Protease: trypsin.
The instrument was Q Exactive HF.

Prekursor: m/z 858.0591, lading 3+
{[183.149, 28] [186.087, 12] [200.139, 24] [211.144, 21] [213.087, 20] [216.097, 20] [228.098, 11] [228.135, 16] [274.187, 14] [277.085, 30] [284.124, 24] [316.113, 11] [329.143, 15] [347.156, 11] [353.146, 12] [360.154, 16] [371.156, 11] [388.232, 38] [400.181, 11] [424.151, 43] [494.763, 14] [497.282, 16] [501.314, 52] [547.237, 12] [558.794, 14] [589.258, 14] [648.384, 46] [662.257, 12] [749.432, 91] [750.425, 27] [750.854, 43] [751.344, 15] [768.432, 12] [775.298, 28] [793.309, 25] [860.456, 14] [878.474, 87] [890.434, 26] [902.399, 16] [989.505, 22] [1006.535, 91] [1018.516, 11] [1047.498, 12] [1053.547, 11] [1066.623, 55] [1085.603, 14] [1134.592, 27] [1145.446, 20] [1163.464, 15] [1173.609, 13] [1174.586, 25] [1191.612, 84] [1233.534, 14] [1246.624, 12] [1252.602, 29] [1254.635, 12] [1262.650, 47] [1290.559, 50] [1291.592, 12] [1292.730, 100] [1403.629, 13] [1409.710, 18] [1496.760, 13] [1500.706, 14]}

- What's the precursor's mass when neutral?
  Neutral mass = 3 × (m/z − 1.00728) = 2571.155 Da.

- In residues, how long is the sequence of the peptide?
  24 residues long.

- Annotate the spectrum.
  {"1006.535": "y8", "749.432": "y6", "878.474": "y7", "1191.612": "y10", "501.314": "y4", "1262.650": "y11", "648.384": "y5", "388.232": "y3", "775.298": "b8-H2O", "1134.592": "y9", "890.434": "y16^2", "1174.586": "y10-NH3", "793.309": "b8", "200.139": "int LN-CO", "284.124": "int PDA", "989.505": "y8-NH3", "1145.446": "b12-H2O", "213.087": "int PD", "1409.710": "y12", "228.135": "int LN", "1163.464": "b12", "329.143": "b4-H2O", "860.456": "y7-H2O", "558.794": "y9-H2O^2", "494.763": "y8-H2O^2", "274.187": "y2", "589.258": "int PDASFA", "1173.609": "y10-H2O", "1496.760": "y13", "662.257": "b7", "186.087": "int GQ", "547.237": "b6", "316.113": "int AED", "228.098": "b3-H2O", "400.181": "b5-H2O", "347.156": "b4", "371.156": "int PDAS"}

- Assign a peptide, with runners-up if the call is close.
  1. SSATAEDMPDASFAGQQETFLNVR (prob. 0.99)